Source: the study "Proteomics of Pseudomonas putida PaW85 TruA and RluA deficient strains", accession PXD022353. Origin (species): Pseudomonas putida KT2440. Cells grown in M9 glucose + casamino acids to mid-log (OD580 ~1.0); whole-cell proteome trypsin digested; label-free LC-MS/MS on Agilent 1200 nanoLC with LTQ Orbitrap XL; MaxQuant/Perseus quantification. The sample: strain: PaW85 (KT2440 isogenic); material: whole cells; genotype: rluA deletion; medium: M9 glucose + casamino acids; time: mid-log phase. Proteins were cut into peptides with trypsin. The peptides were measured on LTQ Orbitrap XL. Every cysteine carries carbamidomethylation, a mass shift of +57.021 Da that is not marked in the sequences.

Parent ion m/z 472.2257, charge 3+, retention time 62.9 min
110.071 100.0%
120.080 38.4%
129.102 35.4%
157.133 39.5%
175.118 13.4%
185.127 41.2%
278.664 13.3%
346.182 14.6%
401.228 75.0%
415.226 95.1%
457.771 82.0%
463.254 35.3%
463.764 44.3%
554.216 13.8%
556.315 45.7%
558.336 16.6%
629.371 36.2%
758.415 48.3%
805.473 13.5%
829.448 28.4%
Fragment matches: imm H (110.071); imm F (120.080); y1 (175.118); y5++ (278.664); y3 (346.182); b4 (554.216); y5 (556.315)
Best match: HCQQFGTPIGNR (90%)
Elemental formula: C59H91N21O18S
Precursor error: -1.3 ppm
Bond coverage: 4 of 11
From protein: Bifunctional glutamine synthetase adenylyltransferase/adenylyl-removing enzyme (glnE, Q88QZ4)
Measured neutral mass: 1413.655 Da
Order taken from the database: H1-Q4, F5-T7, P8-I9, G10-N11
Probable second peptide in the scan: LAEAAAQLR (2+, m/z 471.77): b2 (185.127); y5 (558.336); y6 (629.371); y7 (758.415); y8 (829.448)